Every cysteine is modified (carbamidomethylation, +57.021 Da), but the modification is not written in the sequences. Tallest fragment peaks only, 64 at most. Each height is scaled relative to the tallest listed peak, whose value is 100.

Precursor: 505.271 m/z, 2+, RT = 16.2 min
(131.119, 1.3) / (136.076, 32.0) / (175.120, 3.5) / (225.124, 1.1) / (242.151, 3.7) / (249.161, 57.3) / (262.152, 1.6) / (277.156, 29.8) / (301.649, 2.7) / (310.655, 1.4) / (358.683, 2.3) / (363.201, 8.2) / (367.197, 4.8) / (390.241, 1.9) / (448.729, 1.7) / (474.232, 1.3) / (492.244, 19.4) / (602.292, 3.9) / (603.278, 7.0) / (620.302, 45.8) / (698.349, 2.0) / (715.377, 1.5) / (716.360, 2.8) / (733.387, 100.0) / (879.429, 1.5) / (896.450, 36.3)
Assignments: imm. Y = 136.076, y1 = 175.120, int(LQ) = 242.151, a2 = 249.161, y2 = 262.152, b2 = 277.156, y5-H2O++ = 301.649, y5++ = 310.655, y6-NH3++ = 358.683, y3 = 363.201, y6++ = 367.197, b3 = 390.241, y7++ = 448.729, y4-H2O = 474.232, y4 = 492.244, y5-H2O = 602.292, y5-NH3 = 603.278, y5 = 620.302, y6-H2O = 715.377, y6-NH3 = 716.360, y6 = 733.387, y7-NH3 = 879.429, y7 = 896.450
Peptide: IYLQETSR (firm)
Modifications: none; Elemental formula: C44H72N12O15; Monoisotopic mass: 1008.5240 Da; Intensity explained: 99%; Residues the ladder does not order: none

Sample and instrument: The sample comes from Homo sapiens. Protease for the digest: trypsin. Peptides were fragmented with HCD.